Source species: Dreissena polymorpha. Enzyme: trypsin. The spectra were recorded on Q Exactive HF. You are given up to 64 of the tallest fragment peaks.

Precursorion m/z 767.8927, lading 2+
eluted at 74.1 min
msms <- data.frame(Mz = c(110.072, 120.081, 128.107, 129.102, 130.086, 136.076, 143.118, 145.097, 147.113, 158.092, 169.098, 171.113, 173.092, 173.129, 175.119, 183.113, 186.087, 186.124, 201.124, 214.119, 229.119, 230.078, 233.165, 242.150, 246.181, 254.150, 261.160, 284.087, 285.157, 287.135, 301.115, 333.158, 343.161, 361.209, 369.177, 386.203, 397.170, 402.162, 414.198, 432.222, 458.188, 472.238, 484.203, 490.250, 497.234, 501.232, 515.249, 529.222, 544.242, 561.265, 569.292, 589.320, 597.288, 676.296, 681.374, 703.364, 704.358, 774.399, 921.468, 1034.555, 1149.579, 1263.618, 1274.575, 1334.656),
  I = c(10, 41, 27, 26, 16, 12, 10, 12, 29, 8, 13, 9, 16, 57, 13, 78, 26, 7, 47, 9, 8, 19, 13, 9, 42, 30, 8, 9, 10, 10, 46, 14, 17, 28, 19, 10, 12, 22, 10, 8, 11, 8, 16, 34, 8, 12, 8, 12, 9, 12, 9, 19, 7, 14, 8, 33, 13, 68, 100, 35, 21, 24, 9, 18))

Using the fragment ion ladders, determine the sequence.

The neutral mass is 1533.771 Da for the 2+ precursor at m/z 767.8927.

Stepping through the y ions from the C-terminus, beginning from water plus a proton (19.018):
y1 147.113: +128.095 = K
y2 246.181: +99.068 = V
y3 361.209: +115.028 = D
y4 490.250: +129.041 = E
y5 589.320: +99.070 = V
y6 703.364: +114.044 = N
y7 774.399: +71.035 = A
y8 921.468: +147.069 = F
y9 1034.555: +113.087 = L/I
y10 1149.579: +115.024 = D
y11 1263.618: +114.039 = N
y12 1334.656: +71.038 = A
Going from the last y ion to the whole peptide (MH+): 200.12 = a gap consistent with L/I + S, or T + V

b ladder (N-terminus first), start = proton (1.007):
b2 201.124: +200.117 = a gap consistent with L/I + S, or T + V
b4 386.203: +185.079 = a gap consistent with A + N, or G + Q
b5 501.232: +115.029 = D

Putting the steps together: [gap 200.117]ANDLFANVEDVK. This is not a full sequence. Leu and Ile weigh the same, so both are written L.

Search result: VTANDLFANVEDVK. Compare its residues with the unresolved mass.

200.117: VT, 200.116 by calculation
Peptide mass: 1533.767 Da (calculated).

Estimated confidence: high
Peaks accounted for:
147.113,y1
246.181,y2
361.209,y3
490.250,y4
589.320,y5
703.364,y6
774.399,y7
921.468,y8
1034.555,y9
1149.579,y10
1263.618,y11
1334.656,y12
201.124,b2
386.203,b4
501.232,b5
129.102,y1-H2O
130.086,y1-NH3
472.238,y4-H2O
183.113,b2-H2O
254.150,b3-H2O
369.177,b4-NH3
484.203,b5-NH3
597.288,b6-NH3
173.129,a2
145.097,int. TA-CO
158.092,int. AN-CO
173.092,int. TA
186.087,int. AN
186.124,int. NV-CO
214.119,int. NV
229.119,int. DL
230.078,int. ND
233.165,int. LF-CO
261.160,int. LF
285.157,int. ANV
287.135,int. TAN
301.115,int. AND
333.158,int. FAN
343.161,int. NDL
402.162,int. TAND
414.198,int. ANDL
432.222,int. FANV
458.188,int. NVED
120.081,imm(F)